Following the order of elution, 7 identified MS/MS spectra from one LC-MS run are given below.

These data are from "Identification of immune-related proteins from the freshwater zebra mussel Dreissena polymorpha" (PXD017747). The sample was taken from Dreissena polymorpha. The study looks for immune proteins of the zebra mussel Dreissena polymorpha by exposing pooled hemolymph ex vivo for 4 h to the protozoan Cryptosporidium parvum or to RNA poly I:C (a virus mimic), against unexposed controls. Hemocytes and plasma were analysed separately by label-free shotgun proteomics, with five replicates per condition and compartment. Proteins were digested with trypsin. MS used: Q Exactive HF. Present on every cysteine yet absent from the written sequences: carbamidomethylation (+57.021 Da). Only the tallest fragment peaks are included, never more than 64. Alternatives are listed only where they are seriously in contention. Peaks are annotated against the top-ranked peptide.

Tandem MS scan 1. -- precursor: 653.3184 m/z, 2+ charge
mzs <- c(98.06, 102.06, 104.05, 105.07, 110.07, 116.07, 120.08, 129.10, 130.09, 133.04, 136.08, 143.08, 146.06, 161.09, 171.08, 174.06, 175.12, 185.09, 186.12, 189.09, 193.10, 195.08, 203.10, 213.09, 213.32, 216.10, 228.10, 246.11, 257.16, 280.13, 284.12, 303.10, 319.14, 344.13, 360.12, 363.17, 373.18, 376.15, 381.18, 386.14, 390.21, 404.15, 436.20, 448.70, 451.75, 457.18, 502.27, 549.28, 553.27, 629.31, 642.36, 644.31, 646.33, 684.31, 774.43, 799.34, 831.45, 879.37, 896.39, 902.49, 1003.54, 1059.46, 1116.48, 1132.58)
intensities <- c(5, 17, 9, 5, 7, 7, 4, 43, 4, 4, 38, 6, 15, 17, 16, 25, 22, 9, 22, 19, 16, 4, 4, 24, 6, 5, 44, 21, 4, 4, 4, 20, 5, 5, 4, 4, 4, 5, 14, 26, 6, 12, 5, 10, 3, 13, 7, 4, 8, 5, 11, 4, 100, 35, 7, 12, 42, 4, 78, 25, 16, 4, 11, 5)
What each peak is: 175.12 = y1 +R, 436.20 = y3 +TC, 549.28 = y4 +I, 646.33 = y5 +P, 774.43 = y6 +K, 831.45 = y7 +G, 902.49 = y8 +A, 451.75 = y8 2+, 1003.54 = y9 +T, 502.27 = y9 2+, 1132.58 = y10 +E, 174.06 = b1 +(+42.01)-M, 303.10 = b2 +E, 404.15 = b3 +T, 629.31 = y5-NH3, 386.14 = b3-H2O, 457.18 = b4-H2O, 146.06 = a1, 376.15 = a3, 644.31 = prec-H2O 2+, 257.16 = internal AGK, 102.06 = immonium E, 104.05 = immonium M, 133.04 = immonium C(cam)
Peptide call: (+42.01)-METAGKPITCR
Match confidence: secure, 99%

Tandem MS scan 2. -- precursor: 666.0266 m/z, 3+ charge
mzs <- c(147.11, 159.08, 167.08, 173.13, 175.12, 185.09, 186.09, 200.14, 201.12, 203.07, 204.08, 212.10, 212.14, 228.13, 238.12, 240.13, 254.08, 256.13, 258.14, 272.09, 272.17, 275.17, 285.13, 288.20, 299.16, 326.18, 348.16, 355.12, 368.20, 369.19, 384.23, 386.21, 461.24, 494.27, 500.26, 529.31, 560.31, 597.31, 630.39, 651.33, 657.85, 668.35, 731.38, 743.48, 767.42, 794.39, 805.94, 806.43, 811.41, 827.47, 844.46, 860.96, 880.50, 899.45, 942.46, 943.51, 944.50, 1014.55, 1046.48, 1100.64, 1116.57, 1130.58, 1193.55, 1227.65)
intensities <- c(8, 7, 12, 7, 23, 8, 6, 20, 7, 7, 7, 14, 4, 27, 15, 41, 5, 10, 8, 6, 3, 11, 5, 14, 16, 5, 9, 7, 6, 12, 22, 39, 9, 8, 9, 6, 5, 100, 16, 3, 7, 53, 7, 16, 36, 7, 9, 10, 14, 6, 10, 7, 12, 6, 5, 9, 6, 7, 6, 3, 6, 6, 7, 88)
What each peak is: 175.12 = y1 +R, 386.21 = y4 +PGG, 500.26 = y5 +N, 597.31 = y6 +P, 299.16 = y6 2+, 668.35 = y7 +A, 767.42 = y8 +V, 880.50 = y9 +L, 1227.65 = y12 +PSY, 159.08 = b2 +GT, 258.14 = b3 +V, 1116.57 = b11, 805.94 = b16 2+, 369.19 = y4-NH3, 651.33 = y7-NH3, 860.96 = y17-H2O 2+, 240.13 = b3-H2O, 368.20 = b4-H2O, 167.08 = internal PS-H2O, 173.13 = internal TV-CO, 185.09 = internal PS, 200.14 = internal AK, 201.12 = internal TV, 212.10 = internal PN, 228.13 = internal VQ, 238.12 = internal PSA-H2O, 256.13 = internal PSA, 348.16 = internal PSY, 384.23 = internal PSAK, 461.24 = internal PSYL, 560.31 = internal PSYLV, 806.43 = b16 2+ isotope
Peptide call: GTVQPSAKPSYLVAPNPGGR
Match confidence: secure, 99%

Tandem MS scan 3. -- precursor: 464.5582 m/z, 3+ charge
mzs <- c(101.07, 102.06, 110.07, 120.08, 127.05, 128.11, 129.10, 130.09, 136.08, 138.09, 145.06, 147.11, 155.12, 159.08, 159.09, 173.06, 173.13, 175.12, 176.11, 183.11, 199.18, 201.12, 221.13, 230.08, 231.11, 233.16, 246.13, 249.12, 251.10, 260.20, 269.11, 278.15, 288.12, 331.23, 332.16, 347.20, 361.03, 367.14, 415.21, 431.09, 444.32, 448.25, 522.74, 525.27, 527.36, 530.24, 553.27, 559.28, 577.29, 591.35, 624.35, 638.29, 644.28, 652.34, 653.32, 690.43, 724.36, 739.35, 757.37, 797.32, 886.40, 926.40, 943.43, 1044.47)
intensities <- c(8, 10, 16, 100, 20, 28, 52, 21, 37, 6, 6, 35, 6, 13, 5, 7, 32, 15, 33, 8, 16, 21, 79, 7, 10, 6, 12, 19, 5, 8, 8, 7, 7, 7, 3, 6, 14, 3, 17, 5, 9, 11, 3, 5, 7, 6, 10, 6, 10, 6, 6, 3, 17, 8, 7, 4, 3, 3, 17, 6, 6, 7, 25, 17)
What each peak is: 147.11 = y1 +K, 278.15 = y2 +M, 415.21 = y3 +H, 530.24 = y4 +D, 644.28 = y5 +N, 757.37 = y6 +L, 886.40 = y7 +E, 943.43 = y8 +G, 1044.47 = y9 +T, 522.74 = y9 2+, 201.12 = b2 +VT, 129.10 = y1-H2O, 130.09 = y1-NH3, 739.35 = y6-H2O, 926.40 = y8-NH3, 183.11 = b2-H2O, 173.13 = a2, 367.14 = internal NDH, 102.06 = immonium E, 110.07 = immonium H, 120.08 = immonium F
Peptide call: VTFTGELNDHMK
Match confidence: secure, 99%

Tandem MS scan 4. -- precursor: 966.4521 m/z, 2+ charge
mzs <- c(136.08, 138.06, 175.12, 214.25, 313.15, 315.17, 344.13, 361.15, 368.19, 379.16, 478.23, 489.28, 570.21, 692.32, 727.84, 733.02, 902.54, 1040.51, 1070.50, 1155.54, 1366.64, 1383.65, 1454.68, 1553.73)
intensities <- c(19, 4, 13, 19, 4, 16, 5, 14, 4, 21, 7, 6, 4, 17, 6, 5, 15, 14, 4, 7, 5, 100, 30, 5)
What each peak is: 175.12 = y1 +R, 489.28 = y4 +VNT, 1040.51 = y8, 1155.54 = y9 +D, 1383.65 = y11 +PM, 692.32 = y11 2+, 1454.68 = y12 +A, 727.84 = y12 2+, 1553.73 = y13 +V, 379.16 = b3 +YSQ, 478.23 = b4 +V, 361.15 = b3-H2O, 315.17 = internal SQV, 344.13 = internal PMD, 136.08 = immonium Y
Peptide call: YSQVAPMDMYKEVNTR
Match confidence: probable, 90%

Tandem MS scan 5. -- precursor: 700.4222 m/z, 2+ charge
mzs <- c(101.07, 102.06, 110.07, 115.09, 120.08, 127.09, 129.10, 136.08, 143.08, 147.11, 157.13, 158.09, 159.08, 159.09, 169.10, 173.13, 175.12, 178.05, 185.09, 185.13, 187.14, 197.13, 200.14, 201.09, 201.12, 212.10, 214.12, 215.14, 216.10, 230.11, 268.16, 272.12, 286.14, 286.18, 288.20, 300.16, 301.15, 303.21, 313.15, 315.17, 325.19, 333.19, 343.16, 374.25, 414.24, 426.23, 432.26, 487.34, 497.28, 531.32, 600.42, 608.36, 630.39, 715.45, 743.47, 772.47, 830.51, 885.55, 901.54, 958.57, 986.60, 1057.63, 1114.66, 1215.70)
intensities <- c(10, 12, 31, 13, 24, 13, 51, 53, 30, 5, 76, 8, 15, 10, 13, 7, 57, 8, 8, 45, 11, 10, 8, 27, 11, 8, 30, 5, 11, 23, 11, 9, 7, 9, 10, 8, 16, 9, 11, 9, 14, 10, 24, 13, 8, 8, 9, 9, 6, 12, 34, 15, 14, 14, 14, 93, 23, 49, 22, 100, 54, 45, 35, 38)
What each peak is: 175.12 = y1 +R, 303.21 = y2 +K, 374.25 = y3 +A, 487.34 = y4 +I, 600.42 = y5 +I, 715.45 = y6 +D, 772.47 = y7 +G, 885.55 = y8 +L, 986.60 = y9 +T, 1057.63 = y10 +A, 1114.66 = y11 +G, 1215.70 = y12 +T, 608.36 = y12 2+, 185.13 = b2 +AI, 286.18 = b3 +T, 414.24 = b5 +GA, 158.09 = y1-NH3, 268.16 = b3-H2O, 325.19 = b4-H2O, 157.13 = a2, 159.08 = internal TG, 187.14 = internal IT-CO, 197.13 = internal IT-H2O, 200.14 = internal AK, 212.10 = internal TGA-H2O, 215.14 = internal IT, 230.11 = internal TGA, 286.14 = internal LGD
Peptide call: AITGATLGDIIAKR
Match confidence: probable, 90%
Probably co-isolated: AAAEVGASLVVVGTR/2 at m/z 700.40, with 143.08 = b2, 214.12 = b3, 333.19 = y3, 343.16 = b4, 432.26 = y4, 531.32 = y5, 630.39 = y6, 830.51 = y8, 901.54 = y9, 958.57 = y10

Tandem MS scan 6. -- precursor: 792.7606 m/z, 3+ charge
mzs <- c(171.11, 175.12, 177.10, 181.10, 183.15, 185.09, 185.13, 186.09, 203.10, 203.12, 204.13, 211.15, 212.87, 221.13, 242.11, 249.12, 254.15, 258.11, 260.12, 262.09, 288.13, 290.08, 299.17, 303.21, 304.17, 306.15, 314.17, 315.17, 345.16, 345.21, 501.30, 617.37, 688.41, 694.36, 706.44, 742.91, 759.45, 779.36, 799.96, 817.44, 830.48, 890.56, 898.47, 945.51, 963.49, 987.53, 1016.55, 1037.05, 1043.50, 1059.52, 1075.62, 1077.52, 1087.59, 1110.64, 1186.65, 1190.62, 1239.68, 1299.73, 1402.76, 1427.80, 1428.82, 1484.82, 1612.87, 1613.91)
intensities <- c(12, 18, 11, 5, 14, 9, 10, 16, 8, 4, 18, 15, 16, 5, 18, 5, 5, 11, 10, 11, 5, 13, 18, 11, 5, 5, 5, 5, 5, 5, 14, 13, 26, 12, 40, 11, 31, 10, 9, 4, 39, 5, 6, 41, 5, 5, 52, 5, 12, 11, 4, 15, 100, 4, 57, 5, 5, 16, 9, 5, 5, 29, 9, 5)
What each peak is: 175.12 = y1 +R, 617.37 = y5, 688.41 = y6 +A, 759.45 = y7 +A, 830.48 = y8 +A, 945.51 = y9 +D, 1016.55 = y10 +A, 1087.59 = y11 +A, 1186.65 = y12 +V, 1299.73 = y13 +L, 1427.80 = y14 +Q, 1484.82 = y15 +G, 742.91 = y15 2+, 1037.05 = y21 2+, 304.17 = b3 +VGF, 779.36 = b8, 1077.52 = b11 +IGQ, 1190.62 = b12 +L, 1059.52 = b11-H2O, 171.11 = internal IG, 186.09 = internal GQ, 221.13 = internal FT-CO, 249.12 = internal FT, 258.11 = internal AAD, 288.13 = internal GFT-H2O, 299.17 = internal IGQ, 306.15 = internal GFT
Peptide call: VGFTGSTEIGQLVAADAAASNLKR
Match confidence: probable, 90%

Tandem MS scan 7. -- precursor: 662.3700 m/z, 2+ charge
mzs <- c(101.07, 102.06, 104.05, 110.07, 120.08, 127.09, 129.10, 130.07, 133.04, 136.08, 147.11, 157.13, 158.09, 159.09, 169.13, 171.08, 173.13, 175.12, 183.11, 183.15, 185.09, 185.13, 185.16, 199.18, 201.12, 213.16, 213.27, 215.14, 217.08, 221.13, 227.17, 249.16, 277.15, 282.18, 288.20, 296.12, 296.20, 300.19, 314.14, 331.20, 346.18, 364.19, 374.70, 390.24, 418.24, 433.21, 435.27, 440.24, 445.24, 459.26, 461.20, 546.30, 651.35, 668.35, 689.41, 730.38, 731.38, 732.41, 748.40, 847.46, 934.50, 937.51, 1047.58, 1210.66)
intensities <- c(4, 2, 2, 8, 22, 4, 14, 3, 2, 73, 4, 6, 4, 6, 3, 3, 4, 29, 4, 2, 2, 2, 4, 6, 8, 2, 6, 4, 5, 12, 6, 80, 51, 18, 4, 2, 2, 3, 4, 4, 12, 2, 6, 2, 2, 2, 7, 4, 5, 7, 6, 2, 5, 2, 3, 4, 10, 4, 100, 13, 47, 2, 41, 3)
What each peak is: 175.12 = y1 +R, 288.20 = y2 +I, 435.27 = y3 +F, 651.35 = y5 +SE, 748.40 = y6 +P, 374.70 = y6 2+, 847.46 = y7 +V, 934.50 = y8 +S, 1047.58 = y9 +L, 277.15 = b2 +LY, 390.24 = b3 +L, 158.09 = y1-NH3, 418.24 = y3-NH3, 730.38 = y6-H2O, 731.38 = y6-NH3, 459.26 = b4-H2O, 249.16 = a2, 173.13 = internal LS-CO, 183.11 = internal LS-H2O, 185.09 = internal PS, 201.12 = internal LS, 217.08 = internal SE, 282.18 = internal LSV-H2O, 296.12 = internal PSE-H2O, 300.19 = internal LSV, 314.14 = internal PSE, 346.18 = internal YLS-H2O, 364.19 = internal YLS, 461.20 = internal PSEF, 102.06 = immonium E, 120.08 = immonium F, 136.08 = immonium Y
Peptide call: LYLSVPSEFIR
Match confidence: secure, 99%